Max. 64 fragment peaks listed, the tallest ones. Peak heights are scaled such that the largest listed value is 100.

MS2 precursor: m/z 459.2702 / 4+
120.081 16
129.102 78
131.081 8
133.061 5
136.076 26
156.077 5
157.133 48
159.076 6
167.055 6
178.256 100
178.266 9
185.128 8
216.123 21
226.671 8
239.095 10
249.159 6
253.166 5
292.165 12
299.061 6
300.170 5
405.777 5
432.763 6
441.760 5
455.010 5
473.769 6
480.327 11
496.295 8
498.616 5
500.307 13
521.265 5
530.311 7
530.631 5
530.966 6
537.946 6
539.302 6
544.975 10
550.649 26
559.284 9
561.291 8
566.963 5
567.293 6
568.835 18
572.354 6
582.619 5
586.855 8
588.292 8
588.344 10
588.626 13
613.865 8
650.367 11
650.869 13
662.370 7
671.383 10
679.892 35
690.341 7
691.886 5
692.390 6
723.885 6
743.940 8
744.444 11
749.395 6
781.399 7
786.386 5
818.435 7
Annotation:
| m/z | ion |
|---|---|
| 133.06 | y1 |
| 131.08 | y2²⁺ |
| 690.34 | y6 |
| 818.44 | y7 |
| 473.77 | y8²⁺ |
| 530.31 | y9²⁺ |
| 586.86 | y10²⁺ |
| 679.89 | y11²⁺ |
| 743.94 | y12²⁺ |
| 496.30 | y12³⁺ |
| 550.65 | y13³⁺ |
| 588.34 | y14³⁺ |
| 185.13 | b2 |
| 662.37 | b5 |
| 671.38 | y11-NH3²⁺ |
| 500.31 | b8-NH3²⁺ |
| 157.13 | a2 |
| 455.01 | precursor-NH3⁴⁺ |
| 136.08 | imm. Y |
| 744.44 | y12²⁺+i |
Best hit: ALYKWLLKKEGKDKN
How sure: 0.99
Modified residues: none; Chemical formula: C86H140N22O22; Theoretical neutral mass: 1833.0513 Da; Cleavages seen: 11 of 14; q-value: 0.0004; Protein match: Nuclear receptor coactivator 4 (NCOA4, Q13772); Residues: 426-440; Residues whose order the peaks leave open: E10-D13

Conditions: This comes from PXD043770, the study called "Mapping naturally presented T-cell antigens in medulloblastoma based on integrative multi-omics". Biological source: Homo sapiens. Experimental condition: material: brain tumor tissue; clinical group: medulloblastoma; extract: HLA class II immunoprecipitation (Tü39 and L243). Enzyme: none (no digestion step). The mass spectrometer used was Orbitrap Fusion Lumos, with HCD as the fragmentation method.